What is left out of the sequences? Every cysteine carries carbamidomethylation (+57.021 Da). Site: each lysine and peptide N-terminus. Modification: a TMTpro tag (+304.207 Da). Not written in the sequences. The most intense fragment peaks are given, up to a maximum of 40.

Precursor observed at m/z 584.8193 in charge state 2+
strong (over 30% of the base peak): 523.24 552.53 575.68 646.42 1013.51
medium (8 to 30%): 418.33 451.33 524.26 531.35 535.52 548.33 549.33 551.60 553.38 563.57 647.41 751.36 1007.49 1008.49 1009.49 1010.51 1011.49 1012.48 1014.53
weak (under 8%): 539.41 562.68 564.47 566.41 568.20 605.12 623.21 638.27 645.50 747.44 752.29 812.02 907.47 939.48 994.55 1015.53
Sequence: LLDTCSR
Estimated confidence: 0.85
Runners-up: ILDTCSR [0.15]
Chemical formula: C42[13C]7H86N12[15N]2O16S
Calculated monoisotopic mass: 1167.6242 Da
Precursor error: -0.2 ppm
Explained intensity: 48%
Bonds covered: 6 of 6
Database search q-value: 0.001
Observed mass: 1167.624 Da
Residues the ladder does not order: none
Peak assignments, taking the likeliest candidate:
418.33	b1
523.24	y4
524.26	y4 isotope
531.35	b2
575.68	parent-H2O++
638.27	y5
646.42	b3
647.41	b3 isotope
747.44	b4
751.36	y6
752.29	y6 isotope
907.47	b5
994.55	b6

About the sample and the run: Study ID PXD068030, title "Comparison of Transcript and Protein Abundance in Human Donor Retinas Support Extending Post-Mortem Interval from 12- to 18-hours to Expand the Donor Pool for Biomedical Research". The sample was sourced from Homo sapiens. Sample details: material: retina (macular punch inferior to fovea); mixed in multiplex: post-mortem interval 12 h and 18 h, 7 donors; fraction: high pH fraction 22% acetonitrile. Enzyme: trypsin. Instrument: Orbitrap Eclipse (fragmentation by CID). Expect fragment mass errors of up to 0.5 m/z.